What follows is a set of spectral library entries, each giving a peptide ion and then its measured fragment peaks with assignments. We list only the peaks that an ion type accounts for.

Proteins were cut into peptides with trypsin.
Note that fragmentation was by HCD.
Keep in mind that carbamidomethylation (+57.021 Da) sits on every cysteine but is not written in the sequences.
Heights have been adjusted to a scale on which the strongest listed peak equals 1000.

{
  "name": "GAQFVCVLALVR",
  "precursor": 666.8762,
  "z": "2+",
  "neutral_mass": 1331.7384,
  "peak_list": [[120.081, 125, "F immonium"], [129.066, 132, "b(2)"], [133.043, 81, "C(cam) immonium"], [175.119, 251, "y(1)"], [257.124, 326, "b(3)"], [376.198, 66, "a(4)"], [387.271, 78, "y(3)"], [404.193, 159, "b(4)"], [458.308, 149, "y(4)"], [571.392, 266, "y(5)"], [670.460, 161, "y(6)"], [830.491, 1000, "y(7)"], [929.557, 609, "y(8)"], [1076.625, 625, "y(9)"]]
}
Confidence: 98%

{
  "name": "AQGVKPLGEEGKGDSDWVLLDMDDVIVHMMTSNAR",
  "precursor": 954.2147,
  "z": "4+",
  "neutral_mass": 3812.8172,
  "peak_list": [[159.091, 92, "W immonium"], [175.119, 88, "y(1)"], [185.165, 153, "VL-CO internal"], [200.103, 237, "b(2)"], [213.159, 182, "VL internal"], [257.124, 272, "b(3)"], [328.198, 249, "a(4)"], [356.193, 292, "b(4)"], [474.213, 326, "y(8)++"], [523.747, 164, "y(9)++"], [548.278, 127, "y(5)"], [580.289, 109, "y(10)++"], [629.823, 188, "y(11)++"], [679.319, 412, "y(6)"], [683.850, 92, "b(14)++"], [687.336, 121, "y(12)++"], [694.424, 94, "b(7)"], [784.880, 279, "b(16)++"], [810.360, 732, "y(7)"], [867.882, 336, "y(15)++"], [877.920, 245, "b(17)++"], [880.487, 85, "b(9)"], [918.949, 83, "b(18)-NH3++"], [924.425, 340, "y(16)++"], [927.453, 392, "b(18)++"], [947.417, 1000, "y(8)"], [949.956, 161, "prec-NH3++++"], [950.208, 209, "prec-NH3++++ isotope"], [980.966, 442, "y(17)++"], [983.995, 246, "b(19)++"], [1009.529, 175, "b(10)"], [1030.502, 232, "y(18)++"], [1040.537, 155, "b(20)++"], [1046.486, 688, "y(9)"], [1066.551, 91, "b(11)"], [1098.050, 226, "b(21)++"], [1110.851, 306, "y(30)+++"], [1123.541, 201, "y(19)++"], [1153.550, 135, "y(31)+++"], [1159.569, 387, "y(10)"], [1194.641, 81, "b(12)"], [1205.579, 133, "y(33)+++"], [1224.568, 86, "y(21)++"], [1278.597, 384, "b(24)++"], [1310.592, 143, "y(23)++"], [1328.130, 259, "b(25)++"], [1355.648, 113, "y(12)-H2O"], [1373.662, 108, "y(12)"], [1488.687, 87, "y(13)"], [1619.728, 77, "y(14)"], [1734.752, 95, "y(15)"]]
}
Confidence: 99%

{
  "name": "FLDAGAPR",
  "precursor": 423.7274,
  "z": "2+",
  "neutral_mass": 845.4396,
  "peak_list": [[101.071, 40, "AG-CO internal"], [112.087, 21, "R-NH3 immonium"], [120.081, 818, "F immonium"], [129.066, 21, "AG internal"], [158.092, 30, "y(1)-NH3"], [159.076, 33, "DA-CO internal"], [175.119, 126, "y(1)"], [187.071, 18, "DA internal"], [201.123, 49, "LD-CO internal"], [229.118, 32, "LD internal"], [233.165, 632, "a(2)"], [244.093, 68, "DAG internal"], [255.145, 256, "y(2)-NH3"], [261.159, 88, "b(2)"], [272.172, 66, "y(2)"], [300.156, 20, "LDA internal"], [343.209, 35, "y(3)"], [376.186, 72, "b(3)"], [400.230, 193, "y(4)"], [471.267, 556, "y(5)"], [586.294, 1000, "y(6)"], [699.377, 148, "y(7)"]]
}
Confidence: 99%

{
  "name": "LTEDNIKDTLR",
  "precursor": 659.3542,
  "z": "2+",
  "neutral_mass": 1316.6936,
  "peak_list": [[175.119, 141, "y(1)"], [187.144, 191, "a(2)"], [197.128, 1000, "b(2)-H2O"], [215.139, 158, "b(2)"], [389.250, 221, "y(3)"], [430.253, 103, "y(7)++"], [487.767, 203, "y(8)++"], [504.277, 194, "y(4)"], [543.282, 107, "y(9)-H2O++"], [552.287, 343, "y(9)++"], [573.250, 91, "b(5)"], [602.811, 713, "y(10)++"], [632.372, 456, "y(5)"], [745.455, 159, "y(6)"], [859.498, 260, "y(7)"], [929.454, 81, "b(8)"], [957.500, 86, "y(8)-NH3"], [974.525, 318, "y(8)"], [1103.566, 507, "y(9)"], [1204.613, 104, "y(10)"]]
}
Confidence: 99%

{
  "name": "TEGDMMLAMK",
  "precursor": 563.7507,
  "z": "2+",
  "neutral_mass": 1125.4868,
  "peak_list": [[129.102, 138, "y(1)-H2O"], [130.086, 44, "y(1)-NH3"], [147.113, 104, "y(1)"], [203.103, 745, "a(2)"], [213.087, 740, "b(2)-H2O"], [231.097, 358, "b(2)"], [288.118, 32, "b(3)"], [349.190, 198, "y(3)"], [462.275, 153, "y(4)"], [593.315, 118, "y(5)"], [724.355, 176, "y(6)"], [839.382, 97, "y(7)"], [896.403, 1000, "y(8)"], [1007.435, 44, "y(9)-H2O"], [1025.444, 100, "y(9)"]]
}
Confidence: 99%